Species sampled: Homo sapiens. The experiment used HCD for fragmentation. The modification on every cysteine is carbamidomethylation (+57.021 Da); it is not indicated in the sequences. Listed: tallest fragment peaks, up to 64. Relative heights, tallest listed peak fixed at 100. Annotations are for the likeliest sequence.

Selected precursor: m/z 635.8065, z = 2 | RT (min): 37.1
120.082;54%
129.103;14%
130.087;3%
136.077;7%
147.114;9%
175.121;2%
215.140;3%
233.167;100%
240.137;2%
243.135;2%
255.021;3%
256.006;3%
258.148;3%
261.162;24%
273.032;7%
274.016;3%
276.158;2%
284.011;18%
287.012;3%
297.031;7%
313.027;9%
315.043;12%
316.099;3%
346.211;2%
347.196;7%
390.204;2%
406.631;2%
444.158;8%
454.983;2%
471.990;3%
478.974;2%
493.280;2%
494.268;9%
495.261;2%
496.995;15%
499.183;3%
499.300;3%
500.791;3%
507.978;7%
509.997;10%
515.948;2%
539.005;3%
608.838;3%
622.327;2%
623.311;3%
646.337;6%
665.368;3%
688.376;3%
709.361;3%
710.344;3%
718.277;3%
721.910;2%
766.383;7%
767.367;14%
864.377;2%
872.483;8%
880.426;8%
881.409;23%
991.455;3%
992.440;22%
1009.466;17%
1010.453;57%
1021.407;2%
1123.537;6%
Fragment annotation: 147.11: y1 +K, 276.16: y2 +Q(deam), 347.20: y3 +A, 494.27: y4 +F, 623.31: y5 +E, 710.34: y6 +S, 767.37: y7 +G, 881.41: y8 +N, 1010.45: y9 +E, 1123.54: y10 +I, 261.16: b2 +FI, 390.20: b3 +E, 129.10: y1-H2O, 130.09: y1-NH3, 258.15: y2-H2O, 864.38: y8-NH3, 992.44: y9-H2O, 233.17: a2, 215.14: int(IE-CO), 243.14: int(IE), 120.08: imm. F
Shortlist:
1. FIENGSEFAQ(deam)K [0.98]
Modifications: deamidation on Q10
Theoretical neutral mass: 1269.5877 Da
Precursor mass error: +8.4 ppm
Matched intensity: 63%
Cleavages seen: 10 of 10
Protein: Extracellular glycoprotein lacritin (LACRT, Q9GZZ8)
Location: 116-126
Species: Homo sapiens